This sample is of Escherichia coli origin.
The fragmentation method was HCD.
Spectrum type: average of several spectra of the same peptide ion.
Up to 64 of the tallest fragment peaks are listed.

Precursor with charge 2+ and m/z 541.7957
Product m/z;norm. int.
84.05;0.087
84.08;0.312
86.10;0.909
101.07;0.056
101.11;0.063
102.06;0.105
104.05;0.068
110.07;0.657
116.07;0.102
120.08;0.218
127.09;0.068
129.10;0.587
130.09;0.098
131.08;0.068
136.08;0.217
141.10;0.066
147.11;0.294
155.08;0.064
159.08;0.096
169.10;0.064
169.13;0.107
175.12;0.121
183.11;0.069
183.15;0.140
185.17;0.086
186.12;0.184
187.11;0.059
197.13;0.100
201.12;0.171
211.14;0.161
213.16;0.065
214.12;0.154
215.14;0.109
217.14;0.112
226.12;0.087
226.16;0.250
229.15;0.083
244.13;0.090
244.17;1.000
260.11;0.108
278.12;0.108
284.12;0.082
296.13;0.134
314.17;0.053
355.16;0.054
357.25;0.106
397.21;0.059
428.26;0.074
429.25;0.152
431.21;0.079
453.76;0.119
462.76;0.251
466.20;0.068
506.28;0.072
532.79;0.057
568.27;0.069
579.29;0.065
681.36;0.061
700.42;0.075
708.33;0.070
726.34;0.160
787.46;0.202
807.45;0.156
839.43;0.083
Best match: ASHSTIELPK
Estimated confidence: 0.99
Share of listed intensity explained: 68%
Backbone bonds with an ion: 7 of 9
Protein: ATP-dependent RNA helicase DeaD (deaD, P0A9P6)
Protein's organism: Escherichia coli
Order not fixed by the main ion series: T5-E7
Fragment ions: 84.05 (Imm-E-H2O), 84.08 (Imm-K-NH3), 86.10 (Imm-L/I), 101.11 (Imm-K), 102.06 (Imm-E), 110.07 (Imm-H), 129.10 (y_1-H2O), 130.09 (y_1-NH3), 131.08 (a_2), 147.11 (y_1), 159.08 (b_2), 183.15 (int. LP-CO), 197.13 (int. TI-H2O), 211.14 (int. LP), 215.14 (int. TI), 226.16 (y_2-H2O), 244.17 (y_2), 278.12 (b_3-H2O), 296.13 (b_3), 357.25 (y_3), 431.21 (int. STIE), 453.76 (y_8-H2O++), 462.76 (y_8++), 466.20 (b_5-H2O), 506.28 (y_9++), 532.79 (parent-H2O++), 579.29 (b_6-H2O), 700.42 (y_6), 708.33 (b_7-H2O), 726.34 (b_7), 787.46 (y_7), 839.43 (b_8)